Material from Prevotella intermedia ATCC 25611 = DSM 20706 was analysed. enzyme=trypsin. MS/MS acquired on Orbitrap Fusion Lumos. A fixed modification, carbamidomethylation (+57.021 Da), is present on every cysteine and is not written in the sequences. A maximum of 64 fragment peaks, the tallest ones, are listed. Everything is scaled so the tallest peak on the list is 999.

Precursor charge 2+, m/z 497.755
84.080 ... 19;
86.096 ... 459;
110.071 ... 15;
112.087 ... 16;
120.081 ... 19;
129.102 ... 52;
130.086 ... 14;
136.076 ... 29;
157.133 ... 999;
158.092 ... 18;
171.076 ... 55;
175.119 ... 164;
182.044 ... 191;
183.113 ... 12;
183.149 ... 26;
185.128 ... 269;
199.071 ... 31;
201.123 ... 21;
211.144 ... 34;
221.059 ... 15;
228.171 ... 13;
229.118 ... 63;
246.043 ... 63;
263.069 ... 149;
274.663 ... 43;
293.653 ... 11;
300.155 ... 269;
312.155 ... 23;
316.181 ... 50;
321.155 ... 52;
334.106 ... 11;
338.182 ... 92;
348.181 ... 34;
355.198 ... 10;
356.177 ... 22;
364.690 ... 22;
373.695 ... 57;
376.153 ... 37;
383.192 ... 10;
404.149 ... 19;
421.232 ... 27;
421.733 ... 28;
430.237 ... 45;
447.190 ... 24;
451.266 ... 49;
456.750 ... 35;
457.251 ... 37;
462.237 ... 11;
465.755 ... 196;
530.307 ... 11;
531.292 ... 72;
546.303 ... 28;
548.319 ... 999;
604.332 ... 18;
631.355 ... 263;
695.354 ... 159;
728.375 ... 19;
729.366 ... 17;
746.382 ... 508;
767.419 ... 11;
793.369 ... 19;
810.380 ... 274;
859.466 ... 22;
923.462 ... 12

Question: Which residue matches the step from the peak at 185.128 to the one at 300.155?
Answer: Peak-to-peak difference 115.027; matches aspartate (D), residue mass 115.027.

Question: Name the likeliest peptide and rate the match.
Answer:
1) ALDM[+15.9949]PLYR | confident, 99%

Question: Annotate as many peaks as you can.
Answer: 175.12 [y1], 338.18 [y2], 451.27 [y3], 548.32 [y4], 274.66 [y4^2], 695.35 [y5], 348.18 [y5^2], 810.38 [y6], 923.46 [y7], 462.24 [y7^2], 185.13 [b2], 300.16 [b3], 447.19 [b4], 158.09 [y1-NH3], 321.16 [y2-NH3], 530.31 [y4-H2O], 531.29 [y4-NH3], 631.36 [y5-CH4SO], 316.18 [y5-CH4SO^2], 746.38 [y6-CH4SO], 859.47 [y7-CH4SO], 430.24 [y7-CH4SO^2], 383.19 [b4-CH4SO], 157.13 [a2], 465.76 [parent-CH4SO^2], 183.15 [internal-PL-CO], 201.12 [internal-LD-CO], 211.14 [internal-PL], 229.12 [internal-LD], 263.07 [internal-DM[+15.9949]], 376.15 [internal-LDM[+15.9949]], 86.10 [L/I immonium], 112.09 [R-NH3 immonium], 136.08 [Y immonium]